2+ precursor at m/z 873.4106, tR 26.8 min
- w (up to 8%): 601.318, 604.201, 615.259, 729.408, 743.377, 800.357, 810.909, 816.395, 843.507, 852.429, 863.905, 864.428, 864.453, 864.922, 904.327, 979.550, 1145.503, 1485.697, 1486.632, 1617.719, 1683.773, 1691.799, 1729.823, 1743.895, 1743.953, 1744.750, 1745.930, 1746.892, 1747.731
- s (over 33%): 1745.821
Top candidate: MENNDYHLKPEDIK
How sure: 90%
Modifications: none
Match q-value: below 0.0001
Residues whose order the peaks leave open: M1-E2, N3-D5, P10-D12
Explained peaks: y_5 601.32 | b_5 604.20 | y_6 729.41 | y_12++ 743.38 | b_13++ 800.36 | b_7 904.33 | y_8 979.55 | b_9 1145.50 | b_12 1486.63 | precursor 1745.82

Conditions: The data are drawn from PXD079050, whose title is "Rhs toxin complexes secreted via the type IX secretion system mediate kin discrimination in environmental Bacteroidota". The material is from Chryseobacterium nematophagum. Sample details: material: culture supernatant (secreted proteins); genotype: wild type; time: overnight culture; extract: TCA precipitation. The enzyme used for digestion was trypsin. Data acquired on timsTOF HT.